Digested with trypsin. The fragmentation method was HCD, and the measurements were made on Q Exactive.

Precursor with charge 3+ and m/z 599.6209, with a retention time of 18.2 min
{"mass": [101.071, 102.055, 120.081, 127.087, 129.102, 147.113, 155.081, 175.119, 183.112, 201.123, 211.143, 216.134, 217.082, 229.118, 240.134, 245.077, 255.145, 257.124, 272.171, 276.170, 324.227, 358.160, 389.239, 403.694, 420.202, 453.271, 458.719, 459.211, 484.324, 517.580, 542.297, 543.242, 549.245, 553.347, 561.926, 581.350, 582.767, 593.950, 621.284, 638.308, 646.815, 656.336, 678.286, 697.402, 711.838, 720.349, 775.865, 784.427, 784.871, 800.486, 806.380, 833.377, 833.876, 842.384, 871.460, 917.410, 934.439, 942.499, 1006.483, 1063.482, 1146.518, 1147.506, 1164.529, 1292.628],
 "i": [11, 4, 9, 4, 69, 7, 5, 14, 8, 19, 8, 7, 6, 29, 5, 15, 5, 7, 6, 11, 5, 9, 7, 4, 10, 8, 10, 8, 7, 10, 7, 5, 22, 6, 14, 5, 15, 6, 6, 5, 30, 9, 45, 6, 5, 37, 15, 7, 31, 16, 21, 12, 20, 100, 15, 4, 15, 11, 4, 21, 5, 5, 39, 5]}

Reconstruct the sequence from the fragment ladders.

The neutral mass calculated from the precursor m/z 599.6209 and charge 3+ is 1795.841 Da.

y ladder (C-terminus first), start = water + proton (19.018):
y1 175.119: +156.101 = R
y3 420.202: +245.083 = a gap, perhaps M + N
y4 549.245: +129.043 = E
y5 678.286: +129.041 = E
y6 806.380: +128.094 = K
y7 934.439: +128.059 = Q
y8 1063.482: +129.043 = E
y9 1164.529: +101.047 = T
y10 1292.628: +128.099 = K
Mass difference, last y ion to MH+: 504.22 = a gap that this step does not resolve

Series: b; read from: N-terminus; start: a proton (1.007):
b2 229.118: +228.111 = a gap, perhaps D + L/I, or E + V, or M + P
b3 358.160: +129.042 = E

Across the two ladders, b 358.160 to the complement of y 1292.628: 147.07 = F

From these steps alone: (228.111 Da)EFKTEQKEE(245.083 Da)R.

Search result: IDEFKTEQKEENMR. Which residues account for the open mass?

228.111 Da is ID, whose residues add up to 228.111.
245.083 Da is NM, whose residues add up to 245.083.
The whole peptide comes to 1795.841 Da, against 1795.841 measured.

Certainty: 0.99
Peak identities: imm. Q at 101.071 | imm. E at 102.055 | imm. F at 120.081 | y1 at 175.119 | a2 at 201.123 | internal-DE-CO at 217.082 | b2 at 229.118 | internal-DE at 245.077 | internal-FK at 276.170 | b3 at 358.160 | y6++ at 403.694 | y3 at 420.202 | y7-H2O++ at 458.719 | y7-NH3++ at 459.211 | y4 at 549.245 | y13+++ at 561.926 | y9++ at 582.767 | parent-NH3+++ at 593.950 | y10-NH3++ at 638.308 | y10++ at 646.815 | y5 at 678.286 | y11-NH3++ at 711.838 | y11++ at 720.349 | y12-H2O++ at 775.865 | y12++ at 784.871 | y6 at 806.380 | y13-H2O++ at 833.377 | y13-NH3++ at 833.876 | y13++ at 842.384 | y7-NH3 at 917.410 | y7 at 934.439 | y8 at 1063.482 | y9-H2O at 1146.518 | y9-NH3 at 1147.506 | y9 at 1164.529 | y10 at 1292.628